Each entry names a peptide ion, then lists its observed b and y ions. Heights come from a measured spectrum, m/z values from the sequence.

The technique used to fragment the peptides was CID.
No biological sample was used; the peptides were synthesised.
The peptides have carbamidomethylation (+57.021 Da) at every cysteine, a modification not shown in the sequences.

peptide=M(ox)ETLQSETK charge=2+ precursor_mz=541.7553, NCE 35
```
232.621 ... 1 y4 2+
248.160 ... 24 y2
277.085 ... 45 b2
296.650 ... 1 y5 2+
353.193 ... 1 y6 2+
377.203 ... 11 y3
378.133 ... 23 b3
403.716 ... 1 y7 2+
464.235 ... 75 y4
468.238 ... 1 y8 2+
491.217 ... 15 b4
592.294 ... 41 y5
619.276 ... 20 b5
705.378 ... 54 y6
706.308 ... 19 b6
806.425 ... 100 y7
835.350 ... 11 b7
935.468 ... 7 y8
936.398 ... 10 b8
```

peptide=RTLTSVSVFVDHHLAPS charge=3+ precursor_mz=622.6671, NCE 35
```
186.124 ... 1 b3 2+
203.103 ... 10 y2
258.156 ... 1 b2
274.140 ... 1 y3
280.164 ... 1 b5 2+
331.174 ... 1 y6 2+
371.240 ... 1 b3
373.214 ... 1 b7 2+
387.224 ... 1 y4
438.222 ... 1 y8 2+
472.288 ... 1 b4
496.282 ... 1 b9 2+
511.756 ... 1 y9 2+
524.283 ... 1 y5
545.816 ... 3 b10 2+
559.320 ... 1 b5
561.291 ... 2 y10 2+
604.807 ... 12 y11 2+
654.341 ... 1 y12 2+
658.388 ... 1 b6
661.342 ... 1 y6
740.389 ... 6 b13 2+
745.420 ... 1 b7
748.381 ... 1 y14 2+
776.369 ... 4 y7
796.931 ... 7 b14 2+
832.449 ... 100 b15 2+
844.489 ... 2 b8
855.446 ... 1 y16 2+
875.437 ... 1 y8
880.976 ... 28 b16 2+
991.557 ... 1 b9
1022.505 ... 1 y9
1090.625 ... 1 b10
1121.574 ... 1 y10
1205.652 ... 1 b11
1208.606 ... 1 y11
1342.711 ... 1 b12
```

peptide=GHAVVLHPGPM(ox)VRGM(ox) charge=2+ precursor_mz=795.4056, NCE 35
```
266.125 ... 6 b3
365.193 ... 7 b4
379.176 ... 2 y3
390.181 ... 1 y7 2+
406.232 ... 1 b8 2+
464.262 ... 16 b5
478.244 ... 7 y4
483.269 ... 4 b10 2+
507.236 ... 2 y9 2+
577.346 ... 37 b6
606.321 ... 1 b12 2+
613.313 ... 10 y11 2+
625.280 ... 11 y5
662.847 ... 8 y12 2+
684.372 ... 5 b13 2+
698.365 ... 14 y13 2+
712.883 ... 25 b14 2+
714.405 ... 100 b7
722.332 ... 8 y6
779.354 ... 14 y7
811.457 ... 4 b8
868.479 ... 4 b9
876.407 ... 95 y8
965.532 ... 3 b10
1013.466 ... 27 y9
1112.567 ... 1 b11
1126.550 ... 17 y10
1211.635 ... 2 b12
1225.618 ... 8 y11
1324.686 ... 1 y12
1395.724 ... 1 y13
1424.758 ... 3 b14
```

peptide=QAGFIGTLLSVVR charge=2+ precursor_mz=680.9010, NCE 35
```
200.103 ... 1 b2
257.124 ... 2 b3
274.187 ... 6 y2
373.256 ... 8 y3
394.255 ... 1 y7 2+
404.193 ... 10 b4
422.766 ... 1 y8 2+
460.288 ... 32 y4
479.308 ... 2 y9 2+
517.277 ... 16 b5
552.842 ... 1 y10 2+
573.372 ... 19 y5
574.298 ... 5 b6
581.353 ... 2 y11 2+
675.346 ... 1 b7
686.456 ... 9 y6
787.504 ... 12 y7
788.430 ... 6 b8
844.525 ... 100 y8
901.514 ... 8 b9
957.609 ... 37 y9
988.546 ... 3 b10
1087.615 ... 2 b11
1104.678 ... 4 y10
1161.699 ... 16 y11
1186.683 ... 2 b12
1232.736 ... 1 y12
```

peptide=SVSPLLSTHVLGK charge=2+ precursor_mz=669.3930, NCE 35
```
204.134 ... 2 y2
274.140 ... 3 b3
317.218 ... 4 y3
371.193 ... 1 b4
371.216 ... 1 y7 2+
416.287 ... 3 y4
427.758 ... 1 y8 2+
484.277 ... 3 b5
484.300 ... 3 y9 2+
511.287 ... 1 b10 2+
532.827 ... 76 y10 2+
553.346 ... 4 y5
567.830 ... 8 b11 2+
576.343 ... 100 y11 2+
596.340 ... 1 b12 2+
597.361 ... 4 b6
625.877 ... 1 y12 2+
654.393 ... 6 y6
684.393 ... 1 b7
741.425 ... 27 y7
785.440 ... 1 b8
854.509 ... 16 y8
922.499 ... 2 b9
967.594 ... 3 y9
1021.568 ... 6 b10
1064.646 ... 20 y10
1134.652 ... 10 b11
1151.678 ... 9 y11
1191.673 ... 2 b12
```

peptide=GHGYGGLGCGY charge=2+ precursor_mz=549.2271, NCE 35
```
182.081 ... 16 y1
195.088 ... 2 b2
239.103 ... 39 y2
252.109 ... 1 b3
350.164 ... 3 b8 2+
399.133 ... 30 y3
415.172 ... 13 b4
430.179 ... 10 b9 2+
456.155 ... 49 y4
458.690 ... 38 b10 2+
472.194 ... 12 b5
529.215 ... 13 b6
569.239 ... 11 y5
626.260 ... 11 y6
642.299 ... 80 b7
683.282 ... 18 y7
699.321 ... 34 b8
846.345 ... 3 y8
859.352 ... 100 b9
903.367 ... 4 y9
916.373 ... 44 b10
```

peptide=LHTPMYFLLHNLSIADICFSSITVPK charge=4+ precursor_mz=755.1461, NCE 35
```
244.166 ... 32 y2
251.150 ... 1 b2
322.703 ... 1 y6 2+
343.234 ... 16 y3
352.198 ... 1 b3
366.219 ... 1 y7 2+
372.181 ... 1 b6 2+
418.555 ... 1 b10 3+
439.753 ... 6 y8 2+
444.282 ... 13 y4
449.251 ... 1 b4
494.264 ... 1 b12 3+
502.257 ... 2 b8 2+
519.768 ... 13 y9 2+
523.275 ... 1 b13 3+
557.366 ... 8 y5
560.969 ... 2 b14 3+
576.310 ... 6 y10 2+
580.291 ... 1 b5
584.648 ... 3 b15 3+
622.991 ... 5 b16 3+
633.824 ... 2 y11 2+
634.664 ... 2 y17 3+
644.398 ... 20 y6
660.685 ... 21 b17 3+
669.342 ... 2 y12 2+
672.359 ... 2 y18 3+
684.350 ... 14 b11 2+
710.054 ... 3 y19 3+
714.029 ... 11 b18 3+
725.884 ... 1 y13 2+
731.430 ... 33 y7
740.892 ... 12 b12 2+
743.354 ... 3 b6
759.077 ... 1 y20 3+
763.052 ... 3 b19 3+
784.408 ... 11 b13 2+
792.062 ... 10 b20 3+
813.431 ... 1 y21 3+
840.950 ... 37 b14 2+
858.768 ... 5 b22 3+
876.469 ... 26 b15 2+
878.498 ... 52 y8
889.462 ... 6 y23 3+
890.423 ... 11 b7
892.450 ... 1 b23 3+
923.145 ... 2 y24 3+
933.982 ... 100 b16 2+
951.493 ... 3 y17 2+
990.524 ... 57 b17 2+
1003.507 ... 2 b8
1038.529 ... 26 y9
1064.577 ... 1 y19 2+
1070.540 ... 20 b18 2+
1116.591 ... 1 b9
1144.074 ... 3 b19 2+
1151.613 ... 1 y10
1187.590 ... 2 b20 2+
1219.643 ... 1 y21 2+
1231.106 ... 2 b21 2+
1253.650 ... 1 b10
1266.640 ... 2 y11
1287.648 ... 3 b22 2+
1333.690 ... 1 y23 2+
1338.172 ... 1 b23 2+
1367.693 ... 1 b11
1480.777 ... 1 b12
1680.893 ... 1 b14
```

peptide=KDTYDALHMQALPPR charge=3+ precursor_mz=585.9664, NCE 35
```
173.092 ... 1 b3 2+
175.119 ... 8 y1
185.116 ... 1 y3 2+
244.129 ... 3 b2
272.172 ... 2 y2
277.176 ... 1 y5 2+
312.137 ... 2 b5 2+
341.206 ... 2 y6 2+
345.177 ... 1 b3
369.224 ... 25 y3
404.198 ... 1 b7 2+
472.727 ... 12 b8 2+
475.255 ... 9 y8 2+
482.309 ... 9 y4
531.797 ... 5 y9 2+
538.247 ... 12 b9 2+
553.346 ... 19 y5
567.316 ... 26 y10 2+
602.277 ... 8 b10 2+
623.267 ... 6 b5
624.830 ... 6 y11 2+
637.795 ... 9 b11 2+
681.404 ... 15 y6
694.304 ... 19 b6
694.337 ... 19 b12 2+
706.361 ... 9 y12 2+
742.864 ... 2 b13 2+
756.885 ... 27 y13 2+
791.390 ... 3 b14 2+
807.388 ... 8 b7
812.445 ... 13 y7
814.398 ... 100 y14 2+
944.447 ... 5 b8
949.504 ... 4 y8
1062.588 ... 1 y9
1075.488 ... 2 b9
1133.625 ... 1 y10
1203.546 ... 1 b10
1248.652 ... 1 y11
1274.583 ... 1 b11
1387.667 ... 1 b12
1411.715 ... 1 y12
```

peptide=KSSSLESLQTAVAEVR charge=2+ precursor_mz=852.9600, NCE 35
```
274.187 ... 22 y2
303.166 ... 1 b3
390.198 ... 2 b4
403.230 ... 10 y3
416.724 ... 1 b8 2+
437.243 ... 2 y8 2+
474.267 ... 28 y4
503.282 ... 7 b5
531.277 ... 4 b10 2+
537.301 ... 2 y10 2+
573.336 ... 29 y5
616.330 ... 3 b12 2+
632.325 ... 18 b6
644.373 ... 25 y6
658.364 ... 8 y12 2+
716.370 ... 4 b14 2+
719.357 ... 10 b7
745.396 ... 53 y14 2+
745.420 ... 53 y7
788.912 ... 11 y15 2+
832.441 ... 28 b8
873.479 ... 60 y8
960.500 ... 18 b9
986.563 ... 35 y9
1061.547 ... 9 b10
1073.595 ... 100 y10
1132.584 ... 10 b11
1202.638 ... 56 y11
1231.653 ... 25 b12
1302.690 ... 7 b13
1315.722 ... 16 y12
1402.754 ... 13 y13
1431.733 ... 18 b14
1489.786 ... 14 y14
1530.801 ... 9 b15
1576.818 ... 23 y15
```

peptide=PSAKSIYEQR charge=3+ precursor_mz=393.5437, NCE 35
```
152.092 ... 1 y2 2+
175.119 ... 3 y1
185.092 ... 4 b2
192.616 ... 1 b4 2+
216.614 ... 1 y3 2+
236.132 ... 1 b5 2+
256.129 ... 3 b3
292.674 ... 8 b6 2+
298.145 ... 14 y4 2+
303.178 ... 30 y2
354.687 ... 3 y5 2+
374.205 ... 8 b7 2+
384.224 ... 17 b4
398.203 ... 1 y6 2+
432.220 ... 30 y3
438.727 ... 9 b8 2+
462.251 ... 9 y7 2+
471.256 ... 2 b5
497.769 ... 42 y8 2+
502.756 ... 2 b9 2+
541.285 ... 100 y9 2+
584.340 ... 4 b6
595.283 ... 50 y4
708.367 ... 5 y5
747.404 ... 1 b7
795.400 ... 11 y6
876.446 ... 1 b8
923.495 ... 1 y7
```

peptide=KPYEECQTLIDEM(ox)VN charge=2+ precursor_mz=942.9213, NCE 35
```
379.165 ... 9 y3
389.218 ... 2 b3
508.207 ... 6 y4
518.261 ... 6 b4
575.266 ... 1 b9 2+
623.234 ... 33 y5
647.304 ... 11 b5
689.321 ... 7 b11 2+
736.318 ... 45 y6
753.843 ... 15 b12 2+
807.334 ... 16 b6
827.360 ... 65 b13 2+
849.402 ... 19 y7
876.895 ... 100 b14 2+
935.393 ... 13 b7
950.450 ... 1 y8
```

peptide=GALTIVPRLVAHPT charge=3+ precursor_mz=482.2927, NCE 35
```
213.111 ... 1 y4 2+
217.118 ... 5 y2
242.150 ... 12 b3
343.198 ... 21 b4
354.177 ... 1 y3
397.238 ... 1 y7 2+
404.756 ... 1 b8 2+
425.214 ... 2 y4
445.764 ... 24 y8 2+
456.282 ... 13 b5
461.298 ... 2 b9 2+
495.298 ... 88 y9 2+
510.832 ... 5 b10 2+
524.283 ... 1 y5
546.350 ... 1 b11 2+
551.840 ... 100 y10 2+
555.350 ... 5 b6
602.364 ... 91 y11 2+
614.880 ... 2 b12 2+
637.367 ... 1 y6
652.403 ... 1 b7
658.906 ... 51 y12 2+
663.406 ... 1 b13 2+
694.425 ... 1 y13 2+
808.504 ... 1 b8
890.521 ... 1 y8
921.588 ... 1 b9
989.589 ... 1 y9
1091.693 ... 1 b11
```

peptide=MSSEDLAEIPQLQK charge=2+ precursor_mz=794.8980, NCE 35
```
275.171 ... 1 y2
306.112 ... 1 b3
388.255 ... 5 y3
428.250 ... 1 y7 2+
435.154 ... 1 b4
516.314 ... 2 y4
520.311 ... 5 y9 2+
550.181 ... 3 b5
577.824 ... 1 y10 2+
613.367 ... 100 y5
642.346 ... 1 y11 2+
663.265 ... 8 b6
685.862 ... 15 y12 2+
726.451 ... 28 y6
729.378 ... 7 y13 2+
734.303 ... 11 b7
855.493 ... 30 y7
863.345 ... 17 b8
926.531 ... 17 y8
976.429 ... 45 b9
1039.615 ... 5 y9
1073.482 ... 2 b10
1154.642 ... 4 y10
1201.541 ... 9 b11
1283.684 ... 1 y11
1314.625 ... 9 b12
1442.683 ... 16 b13
```